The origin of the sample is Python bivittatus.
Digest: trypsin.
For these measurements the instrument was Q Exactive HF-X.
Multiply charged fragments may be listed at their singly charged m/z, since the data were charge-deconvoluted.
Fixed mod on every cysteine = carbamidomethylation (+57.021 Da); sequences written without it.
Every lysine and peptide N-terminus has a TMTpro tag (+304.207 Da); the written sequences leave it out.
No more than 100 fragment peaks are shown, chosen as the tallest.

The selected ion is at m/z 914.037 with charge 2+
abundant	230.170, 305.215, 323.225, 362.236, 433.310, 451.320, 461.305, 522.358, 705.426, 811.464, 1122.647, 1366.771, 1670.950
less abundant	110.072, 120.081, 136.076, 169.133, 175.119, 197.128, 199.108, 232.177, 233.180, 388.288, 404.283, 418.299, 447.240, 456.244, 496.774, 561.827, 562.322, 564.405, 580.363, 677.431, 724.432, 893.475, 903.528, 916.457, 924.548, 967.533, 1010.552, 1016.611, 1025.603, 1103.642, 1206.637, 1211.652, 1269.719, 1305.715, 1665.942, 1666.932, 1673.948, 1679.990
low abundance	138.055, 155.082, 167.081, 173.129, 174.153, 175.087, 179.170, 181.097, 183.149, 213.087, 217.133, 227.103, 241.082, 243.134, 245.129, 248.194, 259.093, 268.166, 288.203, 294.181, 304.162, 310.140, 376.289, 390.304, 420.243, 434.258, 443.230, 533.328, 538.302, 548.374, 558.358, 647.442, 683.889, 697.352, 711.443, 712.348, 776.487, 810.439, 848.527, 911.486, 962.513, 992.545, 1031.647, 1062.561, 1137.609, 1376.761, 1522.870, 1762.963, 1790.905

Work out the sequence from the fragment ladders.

With a charge of 2+, the precursor at m/z 914.037 amounts to 1826.059 Da as a neutral molecule.

We read the y series from the C-terminus, starting from water plus a proton (19.018):
y1 451.320: +432.302 = K(+304.21)
y2 522.358: +71.038 = A
y ion 724.432: +202.074 = possibly A + M, or D + S (order not shown)
y ion 811.464: +87.032 = S
y ion 924.548: +113.084 = L/I
y ion 1025.603: +101.055 = T
y ion 1122.647: +97.044 = P
y ion 1269.719: +147.072 = F
y ion 1366.771: +97.052 = P
What remains between the final y ion and the whole peptide (MH+)? 460.30 = possibly R, or G + V, after taking off the terminal +304.21 (order not shown)

Starting from a proton (1.007), the b series reads from the N-terminus:
b1 362.236: +361.229 = G with the terminal +304.21
b2 461.305: +99.069 = V
b3 558.358: +97.053 = P
b4 705.426: +147.068 = F
b6 903.528: +198.102 = possibly P + T (order not shown)
b7 1016.611: +113.083 = L/I
b8 1103.642: +87.031 = S
b ion 1305.715: +202.073 = possibly A + M, or D + S (order not shown)
b ion 1376.761: +71.046 = A
Mass difference, last b ion to MH+ minus H2O: 432.30 = K(+304.21)

Putting the steps together: GVPFPTLS(202.073 Da)AK. This is not a full sequence. Each L may be isoleucine.

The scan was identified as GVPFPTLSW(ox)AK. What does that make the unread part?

W(ox) accounts for the 202.073 gap (calc. 202.074).
Its calculated mass is 1826.059 Da, and the precursor gives 1826.059.

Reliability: 90%
Assigned peaks:
451.320: y1
522.358: y2
724.432: y3
811.464: y4
924.548: y5
1025.603: y6
1122.647: y7
561.827: y7++
1269.719: y8
1366.771: y9
683.889: y9++
362.236: b1
461.305: b2
558.358: b3
705.426: b4
903.528: b6
1016.611: b7
1103.642: b8
1305.715: b9
1376.761: b10
433.310: a2
677.431: a4
169.133: internal-VP-CO
181.097: internal-PT-H2O
197.128: internal-VP
199.108: internal-PT
217.133: internal-PF-CO
245.129: internal-PF
443.230: internal-PFPT
120.081: immonium F
305.215: tag ion